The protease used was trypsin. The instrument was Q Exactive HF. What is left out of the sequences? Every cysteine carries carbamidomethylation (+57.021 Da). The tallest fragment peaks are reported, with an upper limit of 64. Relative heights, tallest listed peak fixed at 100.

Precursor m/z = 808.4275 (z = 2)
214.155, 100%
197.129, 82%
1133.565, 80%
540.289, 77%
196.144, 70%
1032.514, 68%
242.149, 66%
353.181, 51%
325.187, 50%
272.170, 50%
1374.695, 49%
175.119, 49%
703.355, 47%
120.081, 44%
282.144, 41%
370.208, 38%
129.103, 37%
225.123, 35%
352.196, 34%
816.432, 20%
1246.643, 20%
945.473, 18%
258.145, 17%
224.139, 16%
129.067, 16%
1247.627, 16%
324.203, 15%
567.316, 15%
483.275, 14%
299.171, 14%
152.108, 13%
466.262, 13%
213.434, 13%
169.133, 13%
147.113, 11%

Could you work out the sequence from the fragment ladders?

Precursor neutral mass is 1614.840 Da (m/z 808.4275, charge state 2+).

From a start of water plus a proton (19.018), the y ions read from the C-terminal end:
y1 175.119: +156.101 = R
y2 272.170: +97.051 = P
y4 483.275: +211.105 = possibly N + P
y5 540.289: +57.014 = G
y6 703.355: +163.066 = Y
y7 816.432: +113.077 = L/I
y8 945.473: +129.041 = E
y9 1032.514: +87.041 = S
y11 1246.643: +214.129 = possibly L/I + T
y? 1374.695: +128.052 = possibly Q, or A + G
MH+ exceeds the last y ion by 241.15, corresponding to possibly L/I + Q

b ions in order from the N-terminus, measured from a proton (1.007):
b2 242.149: +241.142 = possibly L/I + Q
b3 299.171: +57.022 = G
b4 370.208: +71.037 = A
b? 1133.565: +763.357 = a stretch that the mass alone does not identify

Putting the steps together: {241.142}GA{214.129}SELYG{211.105}PR. This is not a full sequence. Leu and Ile weigh the same, so both are written L.

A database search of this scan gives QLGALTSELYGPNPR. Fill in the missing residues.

241.142: QL, 241.143 by calculation
214.129: LT, 214.132 by calculation
211.105: PN, 211.096 by calculation
The whole peptide comes to 1614.837 Da, against 1614.840 measured.

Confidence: confident
Peak labels:
int(GA): 129.067
y1: 175.119
a2: 214.155
b2-H2O: 224.139
b2-NH3: 225.123
b2: 242.149
y2: 272.170
b3-NH3: 282.144
b3: 299.171
b4-H2O: 352.196
b4-NH3: 353.181
b4: 370.208
b5-NH3: 466.262
y4: 483.275
y5: 540.289
b6-NH3: 567.316
y6: 703.355
y7: 816.432
y8: 945.473
y9: 1032.514
b11: 1133.565
y11: 1246.643
y13: 1374.695